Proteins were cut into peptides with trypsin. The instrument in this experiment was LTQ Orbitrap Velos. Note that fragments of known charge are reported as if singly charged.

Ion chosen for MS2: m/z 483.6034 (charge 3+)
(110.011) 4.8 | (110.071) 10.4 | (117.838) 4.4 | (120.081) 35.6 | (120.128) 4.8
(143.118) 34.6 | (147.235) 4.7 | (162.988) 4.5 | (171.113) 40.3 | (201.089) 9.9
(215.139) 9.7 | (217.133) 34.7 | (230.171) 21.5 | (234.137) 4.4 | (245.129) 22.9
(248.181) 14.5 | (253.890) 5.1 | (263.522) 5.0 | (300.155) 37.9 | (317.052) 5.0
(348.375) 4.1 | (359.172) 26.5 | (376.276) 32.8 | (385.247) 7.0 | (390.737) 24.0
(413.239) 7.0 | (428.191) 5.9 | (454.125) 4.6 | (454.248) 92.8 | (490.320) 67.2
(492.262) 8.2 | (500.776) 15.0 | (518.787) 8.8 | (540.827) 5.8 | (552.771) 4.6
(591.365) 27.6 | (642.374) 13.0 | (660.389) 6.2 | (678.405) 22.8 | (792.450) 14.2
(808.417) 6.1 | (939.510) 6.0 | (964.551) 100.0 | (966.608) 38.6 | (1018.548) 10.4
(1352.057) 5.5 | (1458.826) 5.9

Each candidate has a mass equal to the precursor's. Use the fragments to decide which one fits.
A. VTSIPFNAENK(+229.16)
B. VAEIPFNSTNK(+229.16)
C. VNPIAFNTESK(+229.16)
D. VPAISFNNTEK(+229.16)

VAEIPFNSTNK(+229.16), candidate B.

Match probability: 99%
Peak identities: 120.08 imm(F), 143.12 a2, 171.11 b2, 230.17 tag ion, 300.16 b3, 359.17 internal PFN, 376.28 y1, 385.25 a4, 413.24 b4, 490.32 y2, 518.79 y7^2, 591.37 y3, 660.39 y4-H2O, 678.41 y4, 792.45 y5, 939.51 y6, 1018.55 y7-H2O